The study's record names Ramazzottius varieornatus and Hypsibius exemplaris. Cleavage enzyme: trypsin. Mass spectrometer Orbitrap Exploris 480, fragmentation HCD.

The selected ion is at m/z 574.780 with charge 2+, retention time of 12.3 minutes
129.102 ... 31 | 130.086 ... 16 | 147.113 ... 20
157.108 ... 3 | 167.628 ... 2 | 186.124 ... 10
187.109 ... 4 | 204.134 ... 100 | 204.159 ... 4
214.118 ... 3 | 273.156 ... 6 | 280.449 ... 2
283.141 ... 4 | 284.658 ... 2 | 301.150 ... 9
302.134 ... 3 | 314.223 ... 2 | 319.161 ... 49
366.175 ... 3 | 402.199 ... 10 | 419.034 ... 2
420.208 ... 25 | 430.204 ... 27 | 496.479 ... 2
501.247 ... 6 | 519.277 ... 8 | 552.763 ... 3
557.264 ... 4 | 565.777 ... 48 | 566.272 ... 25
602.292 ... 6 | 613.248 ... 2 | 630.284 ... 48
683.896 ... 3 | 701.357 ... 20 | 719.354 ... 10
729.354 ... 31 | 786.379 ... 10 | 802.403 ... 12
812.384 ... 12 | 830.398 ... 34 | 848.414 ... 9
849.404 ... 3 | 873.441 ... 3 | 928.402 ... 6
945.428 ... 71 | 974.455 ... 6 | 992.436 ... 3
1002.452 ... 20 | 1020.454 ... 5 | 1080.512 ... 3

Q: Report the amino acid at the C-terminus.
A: K (lysine).

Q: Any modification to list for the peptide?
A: Modified: yes (deamidation on N9).

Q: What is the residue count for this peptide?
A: A total of 11 residues.

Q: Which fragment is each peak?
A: [(147.11, "y1+ +K"), (204.13, "y2+ +G"), (319.16, "y3+ +N(deam)"), (420.21, "y4+ +T"), (519.28, "y5+ +V"), (719.35, "y7+ +AE"), (430.20, "b4+"), (630.28, "b6+ +AE"), (729.35, "b7+ +V"), (830.40, "b8+ +T"), (945.43, "b9+ +N(deam)"), (1002.45, "b10+ +G"), (129.10, "y1-H2O+"), (130.09, "y1-NH3+"), (186.12, "y2-H2O+"), (187.11, "y2-NH3+"), (301.15, "y3-H2O+"), (302.13, "y3-NH3+"), (402.20, "y4-H2O+"), (812.38, "b8-H2O+"), (928.40, "b9-NH3+"), (602.29, "a6+"), (701.36, "a7+"), (802.40, "a8+"), (974.46, "a10+"), (565.78, "p-H2O++"), (566.27, "p-NH3++")]

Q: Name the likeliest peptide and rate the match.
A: RSADAEVTN(deam)GK
Estimated confidence: 99%

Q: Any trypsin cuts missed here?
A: Cleavage was missed after R1, for a total of 1.

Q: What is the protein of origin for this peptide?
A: Uncharacterized protein (RvY_00611, A0A1D1UDD1, Ramazzottius varieornatus), residues 28 to 38.

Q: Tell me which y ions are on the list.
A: y1, y2, y3, y4, y5 and y7.

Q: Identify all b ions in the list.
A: b4, b6, b7, b8, b9 and b10.